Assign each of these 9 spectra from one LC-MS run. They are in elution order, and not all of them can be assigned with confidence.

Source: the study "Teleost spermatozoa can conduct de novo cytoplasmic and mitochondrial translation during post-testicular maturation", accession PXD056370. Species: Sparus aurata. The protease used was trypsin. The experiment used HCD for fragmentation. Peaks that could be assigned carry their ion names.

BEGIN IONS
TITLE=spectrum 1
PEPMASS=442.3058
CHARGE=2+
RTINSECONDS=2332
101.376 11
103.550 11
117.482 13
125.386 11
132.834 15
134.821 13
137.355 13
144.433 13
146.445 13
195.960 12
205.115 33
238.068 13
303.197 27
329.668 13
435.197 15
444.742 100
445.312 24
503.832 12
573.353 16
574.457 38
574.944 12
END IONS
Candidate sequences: no reliable match

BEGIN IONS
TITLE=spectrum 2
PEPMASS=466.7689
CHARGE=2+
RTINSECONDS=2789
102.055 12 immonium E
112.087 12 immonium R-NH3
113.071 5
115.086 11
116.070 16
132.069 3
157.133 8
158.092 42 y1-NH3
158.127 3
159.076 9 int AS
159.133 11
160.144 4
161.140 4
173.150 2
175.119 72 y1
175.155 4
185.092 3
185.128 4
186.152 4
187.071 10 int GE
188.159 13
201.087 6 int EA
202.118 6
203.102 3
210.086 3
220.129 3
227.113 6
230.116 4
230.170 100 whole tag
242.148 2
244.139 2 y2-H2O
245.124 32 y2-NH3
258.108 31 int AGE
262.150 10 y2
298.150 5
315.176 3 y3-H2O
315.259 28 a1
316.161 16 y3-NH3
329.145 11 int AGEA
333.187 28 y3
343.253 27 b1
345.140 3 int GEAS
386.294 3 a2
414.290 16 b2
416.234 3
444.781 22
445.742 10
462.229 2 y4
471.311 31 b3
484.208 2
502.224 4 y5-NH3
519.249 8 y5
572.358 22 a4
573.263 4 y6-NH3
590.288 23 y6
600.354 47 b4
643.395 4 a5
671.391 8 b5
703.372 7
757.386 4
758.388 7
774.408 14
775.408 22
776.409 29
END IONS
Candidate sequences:
1. (+229.16)-IAGEASR [90%]
Mods: a TMT 6/10/11-plex tag on the N-terminus | Cleavages seen: 6 of 6 | Stretches of unproven order: none

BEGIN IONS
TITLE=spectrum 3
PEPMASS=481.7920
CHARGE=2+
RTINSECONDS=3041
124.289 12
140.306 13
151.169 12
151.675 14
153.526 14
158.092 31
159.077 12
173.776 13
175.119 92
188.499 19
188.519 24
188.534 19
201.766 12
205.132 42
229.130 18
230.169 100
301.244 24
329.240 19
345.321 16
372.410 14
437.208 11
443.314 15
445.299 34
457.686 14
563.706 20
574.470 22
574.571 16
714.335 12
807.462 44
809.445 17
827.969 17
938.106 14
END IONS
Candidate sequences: unassigned

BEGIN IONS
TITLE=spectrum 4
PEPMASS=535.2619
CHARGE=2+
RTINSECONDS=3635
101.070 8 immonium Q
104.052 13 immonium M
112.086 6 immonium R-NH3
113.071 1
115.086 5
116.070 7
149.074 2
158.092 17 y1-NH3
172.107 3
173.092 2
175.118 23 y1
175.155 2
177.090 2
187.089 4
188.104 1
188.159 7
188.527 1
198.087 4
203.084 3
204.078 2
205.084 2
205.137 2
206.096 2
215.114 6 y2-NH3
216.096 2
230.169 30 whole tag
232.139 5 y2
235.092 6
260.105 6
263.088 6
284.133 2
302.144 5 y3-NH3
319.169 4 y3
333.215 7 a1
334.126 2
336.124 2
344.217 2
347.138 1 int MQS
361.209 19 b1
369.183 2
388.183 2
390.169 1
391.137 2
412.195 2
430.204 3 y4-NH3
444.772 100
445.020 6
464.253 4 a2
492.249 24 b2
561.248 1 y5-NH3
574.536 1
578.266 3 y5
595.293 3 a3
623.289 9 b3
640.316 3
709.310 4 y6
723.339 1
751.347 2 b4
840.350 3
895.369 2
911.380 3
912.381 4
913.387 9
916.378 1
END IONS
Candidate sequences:
1. (+229.16)-MMMQSGR [90%]
Mods: a TMT 6/10/11-plex tag on the N-terminus | Cleavages seen: 6 of 6 | Stretches of unproven order: none

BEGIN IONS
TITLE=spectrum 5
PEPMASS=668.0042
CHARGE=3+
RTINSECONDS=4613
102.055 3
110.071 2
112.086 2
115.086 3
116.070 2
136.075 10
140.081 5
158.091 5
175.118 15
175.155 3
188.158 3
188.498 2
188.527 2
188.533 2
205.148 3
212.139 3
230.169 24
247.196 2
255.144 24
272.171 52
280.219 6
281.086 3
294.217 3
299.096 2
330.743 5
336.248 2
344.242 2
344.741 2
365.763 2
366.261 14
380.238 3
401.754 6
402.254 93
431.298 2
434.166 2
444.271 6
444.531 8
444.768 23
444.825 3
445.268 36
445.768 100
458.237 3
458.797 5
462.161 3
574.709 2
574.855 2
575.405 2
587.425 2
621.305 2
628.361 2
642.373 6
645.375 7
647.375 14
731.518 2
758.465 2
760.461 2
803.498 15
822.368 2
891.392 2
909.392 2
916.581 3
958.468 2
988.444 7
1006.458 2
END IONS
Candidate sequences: no confident match

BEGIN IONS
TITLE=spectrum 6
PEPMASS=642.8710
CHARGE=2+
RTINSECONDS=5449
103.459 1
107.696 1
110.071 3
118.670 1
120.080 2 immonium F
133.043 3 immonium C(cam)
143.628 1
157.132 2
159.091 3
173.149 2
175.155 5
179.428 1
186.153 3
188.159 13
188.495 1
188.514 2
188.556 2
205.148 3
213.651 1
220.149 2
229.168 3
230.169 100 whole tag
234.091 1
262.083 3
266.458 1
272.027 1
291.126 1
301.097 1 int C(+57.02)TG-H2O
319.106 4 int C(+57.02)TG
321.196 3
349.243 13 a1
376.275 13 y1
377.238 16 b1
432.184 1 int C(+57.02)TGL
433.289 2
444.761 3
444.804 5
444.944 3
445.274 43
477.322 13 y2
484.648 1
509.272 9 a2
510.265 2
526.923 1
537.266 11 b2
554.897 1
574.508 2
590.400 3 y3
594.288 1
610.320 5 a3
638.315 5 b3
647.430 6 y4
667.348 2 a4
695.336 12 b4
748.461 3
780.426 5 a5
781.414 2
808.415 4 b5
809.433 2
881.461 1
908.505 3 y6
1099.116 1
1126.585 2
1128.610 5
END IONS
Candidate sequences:
1. (+229.16)-FC(+57.02)TGLTK(+229.16) [90%]
Mods: a TMT 6/10/11-plex tag on the N-terminus, carbamidomethylation on C2 and a TMT 6/10/11-plex tag on K7 | Cleavages seen: 6 of 6 | Source protein: creatine kinase (CKB, A0A671XBF3) | Residues: 259-265 | Stretches of unproven order: none

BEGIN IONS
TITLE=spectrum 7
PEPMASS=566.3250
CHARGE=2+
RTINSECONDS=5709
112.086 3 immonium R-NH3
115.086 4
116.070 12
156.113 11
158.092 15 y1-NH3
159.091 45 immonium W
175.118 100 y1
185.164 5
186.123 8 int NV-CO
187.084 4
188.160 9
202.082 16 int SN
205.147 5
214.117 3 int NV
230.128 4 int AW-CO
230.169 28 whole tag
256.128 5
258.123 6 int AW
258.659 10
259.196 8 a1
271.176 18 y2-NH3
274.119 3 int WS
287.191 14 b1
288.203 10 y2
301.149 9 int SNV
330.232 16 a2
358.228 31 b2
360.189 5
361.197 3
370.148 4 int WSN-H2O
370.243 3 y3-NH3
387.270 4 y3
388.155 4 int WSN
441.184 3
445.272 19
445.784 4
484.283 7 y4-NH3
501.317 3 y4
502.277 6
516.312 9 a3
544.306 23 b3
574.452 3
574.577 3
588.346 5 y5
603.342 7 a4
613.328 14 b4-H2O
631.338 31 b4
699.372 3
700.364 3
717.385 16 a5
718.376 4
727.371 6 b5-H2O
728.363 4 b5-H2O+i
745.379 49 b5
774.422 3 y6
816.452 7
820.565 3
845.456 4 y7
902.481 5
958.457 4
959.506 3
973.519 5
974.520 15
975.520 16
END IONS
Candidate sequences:
1. (+229.16)-GAWSNVLR [95%]
Mods: a TMT 6/10/11-plex tag on the N-terminus | Cleavages seen: 7 of 7 | Stretches of unproven order: none

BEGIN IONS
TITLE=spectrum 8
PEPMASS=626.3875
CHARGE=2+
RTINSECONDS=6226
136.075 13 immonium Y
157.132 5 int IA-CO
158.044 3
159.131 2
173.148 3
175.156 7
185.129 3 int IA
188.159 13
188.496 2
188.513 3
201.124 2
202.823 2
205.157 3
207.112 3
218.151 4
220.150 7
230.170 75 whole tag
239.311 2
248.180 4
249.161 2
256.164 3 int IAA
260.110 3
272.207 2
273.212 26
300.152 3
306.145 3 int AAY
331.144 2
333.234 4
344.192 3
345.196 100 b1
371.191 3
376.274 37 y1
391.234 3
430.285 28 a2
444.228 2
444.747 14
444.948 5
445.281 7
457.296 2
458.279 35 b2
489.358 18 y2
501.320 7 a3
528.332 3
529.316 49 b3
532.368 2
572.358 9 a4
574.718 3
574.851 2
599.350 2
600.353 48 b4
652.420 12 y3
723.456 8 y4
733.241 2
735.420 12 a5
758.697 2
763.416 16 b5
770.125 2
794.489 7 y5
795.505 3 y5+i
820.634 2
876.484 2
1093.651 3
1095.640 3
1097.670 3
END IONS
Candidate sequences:
1. (+229.16)-DIAAYIK(+229.16) [90%]
Mods: a TMT 6/10/11-plex tag on the N-terminus and a TMT 6/10/11-plex tag on K7 | Cleavages seen: 6 of 6 | Stretches of unproven order: none

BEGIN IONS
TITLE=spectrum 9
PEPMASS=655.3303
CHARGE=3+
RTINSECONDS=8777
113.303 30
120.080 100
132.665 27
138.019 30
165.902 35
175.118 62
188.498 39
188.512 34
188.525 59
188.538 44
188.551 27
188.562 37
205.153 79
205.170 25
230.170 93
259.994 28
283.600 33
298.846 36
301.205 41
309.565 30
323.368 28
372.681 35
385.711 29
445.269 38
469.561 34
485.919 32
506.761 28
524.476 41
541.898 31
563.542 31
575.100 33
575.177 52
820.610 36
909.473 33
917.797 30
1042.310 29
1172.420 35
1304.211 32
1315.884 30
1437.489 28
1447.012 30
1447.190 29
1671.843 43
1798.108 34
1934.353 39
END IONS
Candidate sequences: none found